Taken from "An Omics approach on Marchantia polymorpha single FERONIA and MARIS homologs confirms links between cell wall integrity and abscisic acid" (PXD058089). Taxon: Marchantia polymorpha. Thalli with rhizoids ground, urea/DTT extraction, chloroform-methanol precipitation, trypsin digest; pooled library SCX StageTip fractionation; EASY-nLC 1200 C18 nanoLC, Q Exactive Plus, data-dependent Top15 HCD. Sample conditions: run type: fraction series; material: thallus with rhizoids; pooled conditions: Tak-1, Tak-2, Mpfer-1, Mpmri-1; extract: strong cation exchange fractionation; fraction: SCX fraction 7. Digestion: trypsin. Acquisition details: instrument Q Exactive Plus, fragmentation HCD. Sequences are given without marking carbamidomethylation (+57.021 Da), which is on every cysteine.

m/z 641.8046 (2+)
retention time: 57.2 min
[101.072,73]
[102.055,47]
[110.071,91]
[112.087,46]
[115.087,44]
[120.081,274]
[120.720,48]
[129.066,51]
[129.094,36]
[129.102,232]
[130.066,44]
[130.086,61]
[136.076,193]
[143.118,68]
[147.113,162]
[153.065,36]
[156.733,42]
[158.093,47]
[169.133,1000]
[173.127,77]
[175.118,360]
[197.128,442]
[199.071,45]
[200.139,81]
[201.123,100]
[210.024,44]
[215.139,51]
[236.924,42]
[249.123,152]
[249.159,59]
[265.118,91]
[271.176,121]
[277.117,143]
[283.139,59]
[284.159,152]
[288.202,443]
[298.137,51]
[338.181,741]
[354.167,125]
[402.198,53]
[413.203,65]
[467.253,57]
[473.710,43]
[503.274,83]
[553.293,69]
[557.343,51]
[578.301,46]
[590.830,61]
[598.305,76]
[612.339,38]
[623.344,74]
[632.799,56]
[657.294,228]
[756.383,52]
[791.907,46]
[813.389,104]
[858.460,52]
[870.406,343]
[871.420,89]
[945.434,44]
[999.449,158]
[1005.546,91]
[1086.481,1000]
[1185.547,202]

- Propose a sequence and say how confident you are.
    PVSEGGVGFDYR 99%

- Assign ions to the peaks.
  m/z 102.06: imm. E
m/z 112.09: imm. R-NH3
m/z 120.08: imm. F
m/z 136.08: imm. Y
m/z 158.09: y1-NH3+
m/z 169.13: a2+
m/z 175.12: y1+
m/z 197.13: b2+
m/z 284.16: b3+
m/z 338.18: y2+
m/z 413.20: b4+
m/z 632.80: p-H2O++
m/z 657.29: y5+
m/z 813.39: y7+
m/z 870.41: y8+
m/z 945.43: b10+
m/z 999.45: y9+
m/z 1086.48: y10+
m/z 1185.55: y11+

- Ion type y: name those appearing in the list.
  y1, y2, y5, y7, y8, y9, y10 and y11.

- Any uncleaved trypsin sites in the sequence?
  None.

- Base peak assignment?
  m/z 169.133 is labelled a2+, which refers to the first 2 residues (PV), charge 1+, minus CO.

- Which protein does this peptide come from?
  1,4-alpha-glucan branching enzyme (AXG93_3873s1260, A0A176VHX8), residues 501 to 512; it is shared, with other genes numbering 1.